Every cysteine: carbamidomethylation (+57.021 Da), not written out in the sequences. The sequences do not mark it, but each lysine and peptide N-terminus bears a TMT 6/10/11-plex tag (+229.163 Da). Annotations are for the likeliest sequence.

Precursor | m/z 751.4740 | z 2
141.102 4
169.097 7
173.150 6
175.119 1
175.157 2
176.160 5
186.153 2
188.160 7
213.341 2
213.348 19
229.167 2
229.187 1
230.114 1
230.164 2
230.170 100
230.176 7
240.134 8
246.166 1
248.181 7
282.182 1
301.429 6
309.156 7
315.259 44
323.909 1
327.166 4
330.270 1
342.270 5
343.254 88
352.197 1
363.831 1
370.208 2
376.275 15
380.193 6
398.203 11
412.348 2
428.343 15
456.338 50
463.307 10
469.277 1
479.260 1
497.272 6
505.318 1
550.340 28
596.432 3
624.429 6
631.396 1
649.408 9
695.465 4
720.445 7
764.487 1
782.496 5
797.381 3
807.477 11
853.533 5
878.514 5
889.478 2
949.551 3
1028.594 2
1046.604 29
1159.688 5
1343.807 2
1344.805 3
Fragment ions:
376.275,y1 +K
463.307,y2 +S
550.340,y3 +S
649.408,y4 +V
720.445,y5 +A
807.477,y6 +S
878.514,y7 +A
949.551,y8 +A
1046.604,y9 +P
1159.688,y10 +L
343.254,b1 +L
456.338,b2 +L
624.429,b4 +PA
695.465,b5 +A
782.496,b6 +S
853.533,b7 +A
631.396,y4-H2O
1028.594,y9-H2O
764.487,b6-H2O
315.259,a1
428.343,a2
596.432,a4
141.102,internal PA-CO
169.097,internal PA
230.114,internal AAS
240.134,internal PAA
282.182,internal LPA
327.166,internal PAAS
398.203,internal PAASA
497.272,internal PAASAV
230.170,whole tag
Putative peptide: LLPAASAVSSK [0.99]
Modified residues: only the fixed ones
Share of listed intensity explained: 82%
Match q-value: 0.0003
From protein: Trinucleotide repeat-containing gene 6A protein (Tnrc6a, Q3UHK8)
Species: Mus musculus

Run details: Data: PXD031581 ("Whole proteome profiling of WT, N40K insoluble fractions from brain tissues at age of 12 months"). Sample species: Mus musculus. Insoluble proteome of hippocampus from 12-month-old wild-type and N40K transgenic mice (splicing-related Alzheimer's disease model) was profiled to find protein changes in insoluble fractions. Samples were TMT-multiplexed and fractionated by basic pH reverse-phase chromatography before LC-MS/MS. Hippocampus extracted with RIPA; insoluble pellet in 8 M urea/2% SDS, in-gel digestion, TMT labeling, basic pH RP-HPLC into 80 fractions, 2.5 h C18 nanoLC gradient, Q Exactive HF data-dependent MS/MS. Conditions of this sample: run type: fraction series; material: hippocampus; time: 12 months of age; extract: RIPA-insoluble fraction (8 M urea, 2% SDS); tmt mix: wild type and N40K transgenic; fraction: 32. enzyme=trypsin. Fragmentation: HCD; instrument: Q Exactive HF.